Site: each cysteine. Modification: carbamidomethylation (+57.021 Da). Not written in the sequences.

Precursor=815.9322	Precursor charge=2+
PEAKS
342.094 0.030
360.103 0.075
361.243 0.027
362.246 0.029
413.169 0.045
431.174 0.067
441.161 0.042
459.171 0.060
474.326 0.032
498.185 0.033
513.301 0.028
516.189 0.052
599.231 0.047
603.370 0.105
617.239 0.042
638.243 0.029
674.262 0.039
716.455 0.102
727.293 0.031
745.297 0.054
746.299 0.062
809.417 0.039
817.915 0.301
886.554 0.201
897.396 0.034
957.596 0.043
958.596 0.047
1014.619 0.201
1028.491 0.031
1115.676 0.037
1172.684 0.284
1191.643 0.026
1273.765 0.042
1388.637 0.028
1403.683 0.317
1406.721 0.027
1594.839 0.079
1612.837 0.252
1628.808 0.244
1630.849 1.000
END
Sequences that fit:
1. EDDVGTGAGLLEIK[hydroxyisobutyryl]K (strong)
Matched intensity: 64%; Cleavages seen: 10 of 14; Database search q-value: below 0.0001; From protein: T-complex protein 1 subunit gamma (Cct3, P80318); Taxon: Mus musculus; Neutral mass: 1629.850 Da
Peak labels: {"342.09": "b3-H2O", "360.10": "b3", "361.24": "y2", "431.17": "a4", "441.16": "b4-H2O", "459.17": "b4", "474.33": "y3", "498.19": "b5-H2O", "516.19": "b5", "599.23": "b6-H2O", "603.37": "y4", "617.24": "b6", "674.26": "b7", "716.46": "y5", "727.29": "b8-H2O", "745.30": "b8", "886.55": "y7", "897.40": "b10-H2O", "957.60": "y8", "958.60": "y8 iso1", "1014.62": "y9", "1028.49": "b11", "1115.68": "y10", "1172.68": "y11", "1630.85": "parent"}

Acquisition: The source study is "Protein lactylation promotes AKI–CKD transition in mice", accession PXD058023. The sample comes from Mus musculus. Proteins were subjected to digestion with trypsin. Note that the instrument was timsTOF Pro. The peak lists were processed by MaxQuant, which moves fragments of known charge to their 1+ m/z.